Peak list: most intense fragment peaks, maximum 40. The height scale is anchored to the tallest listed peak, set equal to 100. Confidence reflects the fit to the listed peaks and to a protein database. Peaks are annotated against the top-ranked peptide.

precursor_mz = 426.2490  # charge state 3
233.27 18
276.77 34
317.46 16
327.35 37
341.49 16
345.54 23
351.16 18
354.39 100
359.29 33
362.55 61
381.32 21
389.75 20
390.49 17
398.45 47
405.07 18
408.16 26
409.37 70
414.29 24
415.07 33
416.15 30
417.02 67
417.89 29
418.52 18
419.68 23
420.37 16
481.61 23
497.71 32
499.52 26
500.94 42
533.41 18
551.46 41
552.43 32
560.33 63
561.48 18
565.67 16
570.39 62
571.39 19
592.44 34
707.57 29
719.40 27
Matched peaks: 354.39 is y6 2+ | 560.33 is y5 | 570.39 is b5 | 398.45 is b3 | 359.29 is b6 2+ | 707.57 is y6 | 499.52 is b4 | 389.75 is y7 2+ | 571.39 is b5 M+1 | 561.48 is y5 M+1 | 317.46 is y3
Best candidate: [+57.0215]-KVITAFNEGLK
Probability: 55%
Not ruled out: K[+57.0215]VITAFNEGLK, probability 5%
The peaks do not settle the modification site.
Neutral mass: 1275.725 Da

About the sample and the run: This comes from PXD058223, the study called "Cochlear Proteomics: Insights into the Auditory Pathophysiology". organism=Mus musculus. Conditions of this sample: strain: BALB/c; material: cochlea. Digest: trypsin. Instrument: LTQ Orbitrap Velos (fragmentation by CID). The fragment scans are low resolution (about ±0.5 m/z).